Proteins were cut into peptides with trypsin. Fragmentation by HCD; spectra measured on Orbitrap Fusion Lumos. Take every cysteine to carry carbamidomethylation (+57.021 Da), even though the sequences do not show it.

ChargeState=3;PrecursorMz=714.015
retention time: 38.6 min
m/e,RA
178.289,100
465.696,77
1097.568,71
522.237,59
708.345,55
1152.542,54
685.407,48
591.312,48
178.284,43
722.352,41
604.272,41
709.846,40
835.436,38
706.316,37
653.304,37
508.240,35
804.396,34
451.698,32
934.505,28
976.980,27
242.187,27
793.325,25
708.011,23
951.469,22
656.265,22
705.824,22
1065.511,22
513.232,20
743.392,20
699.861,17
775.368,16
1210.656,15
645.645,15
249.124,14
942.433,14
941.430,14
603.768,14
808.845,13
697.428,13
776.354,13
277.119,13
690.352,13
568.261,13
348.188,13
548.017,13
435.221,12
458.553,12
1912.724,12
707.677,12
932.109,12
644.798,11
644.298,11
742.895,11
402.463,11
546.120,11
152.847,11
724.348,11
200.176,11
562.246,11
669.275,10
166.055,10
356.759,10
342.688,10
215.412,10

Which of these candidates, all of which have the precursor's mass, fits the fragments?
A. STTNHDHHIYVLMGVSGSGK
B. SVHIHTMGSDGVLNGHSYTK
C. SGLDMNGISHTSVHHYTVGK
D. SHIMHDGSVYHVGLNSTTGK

Best fit: A
In terms of matched b and y ions, the counts are 17 for A, 0 for B, 0 for C and 0 for D.

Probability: 99%
Interpreted peaks:
348.19 → y4
435.22 → y5
465.70 → b8²⁺
513.23 → b9-H2O²⁺
522.24 → b9²⁺
591.31 → y7
603.77 → b10²⁺
644.30 → b11-H2O²⁺
644.80 → b11-H2O²⁺ 13C
653.30 → b11²⁺
656.27 → b6
708.01 → parent-H2O³⁺
708.35 → parent-NH3³⁺
709.85 → b12²⁺
722.35 → y8
742.90 → y14²⁺
743.39 → y14²⁺ 13C
775.37 → b13²⁺
793.33 → b7
835.44 → y9
934.51 → y10
1097.57 → y11
1210.66 → y12